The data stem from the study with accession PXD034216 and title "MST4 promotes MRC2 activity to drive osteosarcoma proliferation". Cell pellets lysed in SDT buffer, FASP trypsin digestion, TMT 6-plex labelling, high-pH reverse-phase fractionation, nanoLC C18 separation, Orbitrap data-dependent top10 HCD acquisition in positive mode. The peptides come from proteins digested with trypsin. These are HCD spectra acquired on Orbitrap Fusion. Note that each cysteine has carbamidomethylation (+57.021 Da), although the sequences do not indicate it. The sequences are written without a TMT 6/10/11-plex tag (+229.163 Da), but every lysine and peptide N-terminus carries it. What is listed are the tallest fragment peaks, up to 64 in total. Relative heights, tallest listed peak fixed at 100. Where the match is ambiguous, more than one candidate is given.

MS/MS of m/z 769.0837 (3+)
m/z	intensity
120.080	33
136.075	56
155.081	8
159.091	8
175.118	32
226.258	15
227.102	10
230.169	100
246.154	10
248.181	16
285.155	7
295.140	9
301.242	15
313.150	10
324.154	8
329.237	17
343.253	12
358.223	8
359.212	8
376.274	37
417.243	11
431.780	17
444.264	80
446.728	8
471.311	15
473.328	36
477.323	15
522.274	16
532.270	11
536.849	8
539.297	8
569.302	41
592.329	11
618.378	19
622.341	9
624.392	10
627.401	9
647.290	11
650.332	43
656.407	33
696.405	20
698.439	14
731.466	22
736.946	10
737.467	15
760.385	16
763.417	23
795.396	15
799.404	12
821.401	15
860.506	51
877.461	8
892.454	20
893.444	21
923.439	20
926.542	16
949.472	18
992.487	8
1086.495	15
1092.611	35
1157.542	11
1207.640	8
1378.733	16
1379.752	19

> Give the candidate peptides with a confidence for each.
QLFLEPSQALGPPEPPEAR, probability 99%

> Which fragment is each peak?
  230.169 cleaved tag
  860.506 b5
  569.302 y5
  120.080 F immonium
  175.118 y1
  731.466 b4
  892.454 y8
  618.378 b3
  949.472 y9
  471.311 b2
  795.396 y7
  313.150 int(PSQ)
  246.154 y2
  295.140 int(PSQ-18)
  324.154 int(PPE)
  446.728 y8(2+)
  358.223 b1
  285.155 y5(2+)